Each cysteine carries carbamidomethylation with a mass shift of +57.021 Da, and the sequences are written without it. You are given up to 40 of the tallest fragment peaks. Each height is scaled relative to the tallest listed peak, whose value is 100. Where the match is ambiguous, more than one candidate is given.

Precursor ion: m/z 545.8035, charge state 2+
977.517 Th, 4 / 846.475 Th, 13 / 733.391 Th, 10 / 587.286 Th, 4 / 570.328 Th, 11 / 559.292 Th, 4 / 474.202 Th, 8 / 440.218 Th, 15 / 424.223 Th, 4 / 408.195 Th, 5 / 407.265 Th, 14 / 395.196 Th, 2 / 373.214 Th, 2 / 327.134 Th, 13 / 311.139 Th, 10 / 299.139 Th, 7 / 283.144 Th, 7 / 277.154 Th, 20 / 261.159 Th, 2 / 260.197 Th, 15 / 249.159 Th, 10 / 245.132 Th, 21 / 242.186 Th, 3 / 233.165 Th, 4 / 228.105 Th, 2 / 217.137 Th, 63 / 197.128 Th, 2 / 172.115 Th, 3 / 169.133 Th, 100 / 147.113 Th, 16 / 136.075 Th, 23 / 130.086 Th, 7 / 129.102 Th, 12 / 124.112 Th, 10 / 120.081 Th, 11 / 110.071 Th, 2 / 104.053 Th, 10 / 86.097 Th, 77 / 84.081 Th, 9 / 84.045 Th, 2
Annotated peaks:
- y1, 147.113
- y2, 260.197
- y3, 407.265
- y4, 570.328
- y5, 733.391
- y6, 846.475
- y7, 977.517
- b2, 245.132
- y1-H2O, 129.102
- y1-NH3, 130.086
- y2-H2O, 242.186
- y4-NH3^2, 277.154
- a2, 217.137
- internal FL-CO, 233.165
- internal FL, 261.159
- internal YF-CO, 283.144
- internal YY-CO, 299.139
- internal YF, 311.139
- internal YY, 327.134
- internal MLY, 408.195
- internal YFL, 424.223
- internal LYY, 440.218
- internal YYF, 474.202
- internal LYYF, 587.286
- Imm-K-NH3, 84.081
- Imm-L/I, 86.097
- Imm-M, 104.053
- Imm-F, 120.081
- Imm-Y, 136.075
What it could be:
* LMLYYFLK (0.99)
PTMs: none | Molecular formula: C56H83N9O11S | Theoretical neutral mass: 1089.5933 Da | Share of listed intensity explained: 75% | Cleavages seen: 7 of 7 | Source protein: Mediator of RNA polymerase II transcription subunit 14 (PF3D7_0709300, Q8IBZ6) | Location: 849-856 | Taxon: Plasmodium falciparum | Stretches of unproven order: none

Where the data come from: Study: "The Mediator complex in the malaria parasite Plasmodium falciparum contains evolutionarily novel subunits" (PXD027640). The sample was taken from Plasmodium falciparum 3D7. Sample conditions: strain: 3D7; genotype: PfMed31 HA-tagged; treatment: bait: PfMed31-HA. The digesting enzyme was trypsin. The peptides were measured on Q Exactive.